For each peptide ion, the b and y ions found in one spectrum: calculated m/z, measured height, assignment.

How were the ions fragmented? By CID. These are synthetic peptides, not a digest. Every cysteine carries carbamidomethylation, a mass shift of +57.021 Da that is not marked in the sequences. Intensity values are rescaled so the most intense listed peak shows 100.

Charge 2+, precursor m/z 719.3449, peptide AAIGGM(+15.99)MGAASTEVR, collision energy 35
274.187	6	y2
313.187	1	b4
403.230	6	y3
504.278	13	y4
517.244	5	b6
534.744	4	y10 2+
563.255	3	y11 2+
591.310	48	y5
648.284	100	b7
662.347	34	y6
683.826	7	y14 2+
705.306	4	b8
733.384	11	y7
776.343	13	b9
790.405	44	y8
847.380	18	b10
921.446	21	y9
934.412	6	b11
1035.460	2	b12
1068.481	7	y10
1125.503	13	y11
1164.502	5	b13
1182.524	25	y12
1263.571	6	b14

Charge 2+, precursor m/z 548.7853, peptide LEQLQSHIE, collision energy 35
243.134	52	b2
261.145	10	y2
307.151	1	y5 2+
371.193	48	b3
398.203	19	y3
418.717	59	b7 2+
427.722	48	y7 2+
475.259	23	b8 2+
484.277	37	b4
485.235	82	y4
492.243	9	y8 2+
612.335	30	b5
613.294	64	y5
699.367	9	b6
726.378	58	y6
836.426	23	b7
854.437	100	y7
949.510	18	b8
983.479	4	y8

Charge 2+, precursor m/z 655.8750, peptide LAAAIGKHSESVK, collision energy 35
246.181	1	y2
256.166	20	b3
313.205	4	b7 2+
327.203	34	b4
333.213	13	y3
343.677	1	y6 2+
381.735	5	b8 2+
425.251	3	b9 2+
436.235	5	y8 2+
440.287	18	b5
462.256	4	y4
492.777	14	y9 2+
497.308	11	b6
528.296	20	y10 2+
533.288	7	b11 2+
549.288	18	y5
563.814	66	y11 2+
582.822	21	b12 2+
599.333	22	y12 2+
625.403	37	b7
686.347	57	y6
762.462	4	b8
814.442	18	y7
849.494	7	b9
871.463	100	y8
978.537	14	b10
984.547	30	y9
1055.584	9	y10
1065.569	4	b11
1126.621	7	y11
1164.637	17	b12

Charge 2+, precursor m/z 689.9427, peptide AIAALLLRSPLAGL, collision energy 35
256.166	2	b3
260.160	3	y3
327.203	4	b4
440.287	11	b5
470.297	31	y5
503.824	3	b10 2+
526.845	1	y10 2+
553.371	21	b6
557.329	54	y6
560.366	26	b11 2+
595.885	100	b12 2+
597.882	2	y12 2+
624.395	33	b13 2+
666.455	23	b7
713.430	34	y7
822.556	70	b8
826.515	26	y8
909.588	48	b9
939.599	13	y9
1006.641	2	b10
1052.683	3	y10
1119.725	16	b11
1190.762	4	b12

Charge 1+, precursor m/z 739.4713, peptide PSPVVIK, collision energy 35
260.197	3	y2
282.145	3	b3
359.265	15	y3
381.213	50	b4
458.334	1	y4
480.282	100	b5
555.386	84	y5
593.366	86	b6
642.419	8	y6

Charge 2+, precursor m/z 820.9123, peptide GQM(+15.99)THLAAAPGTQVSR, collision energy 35
489.278	4	y4
571.229	8	b5
604.331	6	y12 2+
647.347	6	y6
654.855	4	y13 2+
684.313	26	b6
728.372	13	y14 2+
744.400	100	y7
755.350	25	b7
815.437	17	y8
826.388	6	b8
886.474	43	y9
897.425	53	b9
957.511	74	y10
1070.595	32	y11
1207.654	8	y12
1308.702	4	y13
1379.674	2	b14

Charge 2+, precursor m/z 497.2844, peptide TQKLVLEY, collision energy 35
182.081	49	y1
230.114	22	b2
311.124	13	y2
342.226	6	b6 2+
358.208	4	b3
382.731	1	y6 2+
406.747	69	b7 2+
424.208	28	y3
446.761	4	y7 2+
471.293	11	b4
523.276	5	y4
570.361	40	b5
636.360	8	y5
683.445	49	b6
764.455	53	y6
812.488	100	b7

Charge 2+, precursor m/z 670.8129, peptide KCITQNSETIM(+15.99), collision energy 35
279.137	16	y2
289.133	2	b2
380.185	11	y3
402.217	19	b3
503.265	12	b4
509.228	6	y4
531.748	10	b9 2+
588.290	10	b10 2+
596.260	16	y5
631.323	20	b5
710.303	14	y6
745.366	13	b6
832.398	9	b7
838.361	10	y7
939.409	27	y8
961.441	32	b8
1052.493	2	y9
1062.488	33	b9
1175.573	100	b10
1212.524	1	y10

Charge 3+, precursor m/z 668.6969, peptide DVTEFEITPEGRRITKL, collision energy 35
215.103	4	b2
316.150	2	b3
422.280	2	y7 2+
445.193	1	b4
535.327	6	y9 2+
585.851	11	y10 2+
592.261	5	b5
630.430	7	y5
642.393	14	y11 2+
706.915	21	y12 2+
721.304	2	b6
780.449	58	y13 2+
844.970	28	y14 2+
872.947	1	b15 2+
895.494	100	y15 2+
935.436	2	b8
936.994	3	b16 2+
945.028	4	y16 2+
1069.648	1	y9

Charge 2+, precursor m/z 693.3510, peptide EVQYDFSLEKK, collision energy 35
229.118	2	b2
275.208	30	y2
357.177	12	b3
404.250	8	y3
515.266	7	y8 2+
517.334	7	y4
520.240	4	b4
579.295	42	y9 2+
604.366	26	y5
628.830	32	y10 2+
635.267	20	b5
751.435	91	y6
782.336	4	b6
866.462	67	y7
869.368	4	b7
982.452	3	b8
1029.525	100	y8
1111.494	16	b9
1157.584	28	y9
1239.589	7	b10

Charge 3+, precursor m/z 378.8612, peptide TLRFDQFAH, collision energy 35
156.077	10	y1
186.124	1	b3 2+
187.595	21	y3 2+
215.139	8	b2
227.114	4	y2
251.624	1	y4 2+
309.138	2	y5 2+
317.171	9	b5 2+
454.735	1	b7 2+
460.722	100	y7 2+
490.253	1	b8 2+
502.241	5	y4
517.264	31	y8 2+
633.336	2	b5

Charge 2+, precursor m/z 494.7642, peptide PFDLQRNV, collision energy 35
232.129	28	y2
245.128	23	b2
360.155	33	b3
372.704	3	y6 2+
379.203	13	b6 2+
388.230	18	y3
436.225	100	b7 2+
446.238	8	y7 2+
473.239	49	b4
516.289	31	y4
601.298	8	b5
629.373	26	y5
744.400	92	y6
757.399	49	b6
871.442	90	b7
891.468	21	y7